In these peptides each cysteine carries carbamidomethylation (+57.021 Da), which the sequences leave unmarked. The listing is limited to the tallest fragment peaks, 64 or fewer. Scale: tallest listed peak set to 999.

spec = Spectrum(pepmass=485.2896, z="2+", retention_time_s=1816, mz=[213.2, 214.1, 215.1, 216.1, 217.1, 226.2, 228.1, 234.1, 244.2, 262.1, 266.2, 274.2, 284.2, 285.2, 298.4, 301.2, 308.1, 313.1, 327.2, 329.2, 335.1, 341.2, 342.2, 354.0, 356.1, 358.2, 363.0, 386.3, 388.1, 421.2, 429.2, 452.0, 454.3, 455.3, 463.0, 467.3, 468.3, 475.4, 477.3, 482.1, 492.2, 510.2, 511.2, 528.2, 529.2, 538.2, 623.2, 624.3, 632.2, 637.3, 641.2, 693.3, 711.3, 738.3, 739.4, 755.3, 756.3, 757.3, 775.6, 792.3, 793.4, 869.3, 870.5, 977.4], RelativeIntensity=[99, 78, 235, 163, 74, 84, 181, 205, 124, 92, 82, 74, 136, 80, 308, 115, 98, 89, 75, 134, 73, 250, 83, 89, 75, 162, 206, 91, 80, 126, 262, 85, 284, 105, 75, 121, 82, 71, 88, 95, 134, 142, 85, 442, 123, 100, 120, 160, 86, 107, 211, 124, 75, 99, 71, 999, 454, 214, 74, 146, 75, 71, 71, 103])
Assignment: TINIVAGGPK
Reliability: 99%
PTMs: none | Chemical formula: C43H76N12O13 | Monoisotopic mass: 968.5655 Da | Intensity explained: 42% | Source protein: Thiamine pyrophosphokinase (thiN, O34664) | Organism: Bacillus subtilis | Precursor neutral mass: 968.565 Da
What each peak is: 215.1 [b2] | 226.2 [y2-H2O] | 244.2 [y2] | 284.2 [y3-NH3] | 301.2 [y3 or a3] | 329.2 [b3] | 341.2 [y4-NH3] | 358.2 [y4] | 429.2 [y5] | 528.2 [y6] | 529.2 [y6 13C] | 624.3 [y7-NH3] | 641.2 [y7] | 755.3 [y8] | 756.3 [y8 13C]

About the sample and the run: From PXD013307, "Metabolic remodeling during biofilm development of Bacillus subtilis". The origin of the sample is Bacillus subtilis subsp. subtilis NCIB 3610 = ATCC 6051 = DSM 10. The protein sample was treated with trypsin for digestion. Fragment ions were generated by HCD. Fragment m/z values are accurate only to about 0.5.